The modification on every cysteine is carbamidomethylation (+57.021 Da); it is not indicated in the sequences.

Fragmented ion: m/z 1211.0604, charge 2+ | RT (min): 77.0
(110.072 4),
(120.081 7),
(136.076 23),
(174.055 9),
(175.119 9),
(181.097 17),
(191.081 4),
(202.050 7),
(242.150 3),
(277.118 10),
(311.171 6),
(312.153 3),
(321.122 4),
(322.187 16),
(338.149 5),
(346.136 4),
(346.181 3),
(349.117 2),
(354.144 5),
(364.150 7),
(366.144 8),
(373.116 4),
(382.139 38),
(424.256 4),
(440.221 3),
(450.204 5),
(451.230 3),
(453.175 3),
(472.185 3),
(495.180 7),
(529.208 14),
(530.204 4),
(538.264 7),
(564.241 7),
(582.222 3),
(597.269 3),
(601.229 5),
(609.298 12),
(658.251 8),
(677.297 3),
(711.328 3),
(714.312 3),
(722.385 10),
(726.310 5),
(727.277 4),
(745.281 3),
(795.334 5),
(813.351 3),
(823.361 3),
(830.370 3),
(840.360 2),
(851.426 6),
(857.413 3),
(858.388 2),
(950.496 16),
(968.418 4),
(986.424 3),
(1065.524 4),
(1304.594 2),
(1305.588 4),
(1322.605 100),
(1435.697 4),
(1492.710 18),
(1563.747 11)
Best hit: YW(diox)FESLAGIPCDVEIASEFR
Certainty: probable, 90%
Alternative assignments: nothing close
Formula: C110H157N25O35S | Calculated monoisotopic mass: 2420.0995 Da | Neutral mass: 2420.106 Da
Ion assignments:
mz,ion
175.119,y1
322.187,y2
451.230,y3
538.264,y4
609.298,y5
722.385,y6
851.426,y7
950.496,y8
1065.524,y9
1322.605,y11
1435.697,y12
1492.710,y13
1563.747,y14
382.139,b2
529.208,b3
658.251,b4
745.281,b5
986.424,b8
1304.594,y11-H2O
1305.588,y11-NH3
727.277,b5-H2O
840.360,b6-H2O
968.418,b8-H2O
354.144,a2
242.150,int. LAG
277.118,int. FE
338.149,int. W(diox)F-CO
364.150,int. FES
366.144,int. W(diox)F
373.116,int. PCD
472.185,int. PCDV
582.222,int. W(diox)FES
601.229,int. PCDVE
714.312,int. PCDVEI
120.081,imm. F
136.076,imm. Y

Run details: Proteolysis: trypsin. The mass spectrometer used was Q Exactive HF, with HCD as the fragmentation method.